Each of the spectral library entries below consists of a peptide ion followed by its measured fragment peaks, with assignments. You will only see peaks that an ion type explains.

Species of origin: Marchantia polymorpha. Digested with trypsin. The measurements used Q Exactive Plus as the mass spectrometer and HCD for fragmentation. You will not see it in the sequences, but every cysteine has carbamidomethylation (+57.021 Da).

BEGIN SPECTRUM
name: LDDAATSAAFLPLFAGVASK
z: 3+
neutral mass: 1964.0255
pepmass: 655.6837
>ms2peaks
889.508,100 y9
120.080,82 Imm-F
445.256,29 y9^2
183.148,20 int LP-CO
211.143,20 int LP
798.356,16 b9-H2O
792.451,15 y8
816.367,14 b9
461.269,14 y5
532.306,14 y6
585.332,10 int PLFAGV
129.101,9 y1-H2O
234.143,9 y2
963.432,8 b10
404.246,7 y4
486.266,7 int PLFAG
727.321,7 b8-H2O
745.333,6 b8
229.117,6 b2
305.179,5 y3
358.210,5 int FLP
415.179,5 b4
201.123,4 a2
END SPECTRUM
Conf.: secure

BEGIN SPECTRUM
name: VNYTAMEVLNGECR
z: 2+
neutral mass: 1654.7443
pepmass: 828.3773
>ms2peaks
1107.490,100 y9
214.118,89 b2
1178.525,71 y10
748.337,67 y6
1279.572,64 y11
976.453,62 y8
847.408,59 y7
635.256,41 y5
136.075,32 Imm-Y
521.213,29 y4
175.119,24 y1
335.148,24 y2
377.181,20 b3
278.114,16 int NY
229.118,11 int EV
197.091,10 b2-NH3
549.263,9 b5
478.228,9 b4
102.055,9 Imm-E
531.258,9 b5-H2O
360.157,8 b3-NH3
186.123,8 a2
265.117,8 int YT
809.344,8 b7
112.087,7 Imm-R-NH3
END SPECTRUM
Conf.: secure

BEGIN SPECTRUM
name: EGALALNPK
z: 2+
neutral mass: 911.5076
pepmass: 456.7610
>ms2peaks
542.328,100 y5
244.165,72 y2
471.291,43 y4
358.207,24 y3
353.181,23 b4-H2O
325.186,23 int LNP
655.412,22 y6
157.133,18 int AL-CO
185.128,15 int AL
187.071,15 b2
258.107,13 b3
341.181,12 y3-NH3
226.154,11 y2-H2O
169.060,10 b2-H2O
212.102,10 int NP
147.112,9 y1
424.219,8 b5-H2O
102.055,7 a1
129.102,7 y1-H2O
726.455,6 y7
159.076,5 a2
783.474,5 y8
328.210,5 y6^2
240.098,5 b3-H2O
313.186,4 int GALA
299.172,4 int ALN
130.086,4 y1-NH3
228.134,4 int LN
396.222,2 int ALNP
412.256,2 int LALN
230.114,2 a3
242.148,2 int GAL
454.267,2 y4-NH3
525.303,1 y5-NH3
340.196,1 y3-H2O
END SPECTRUM
Conf.: secure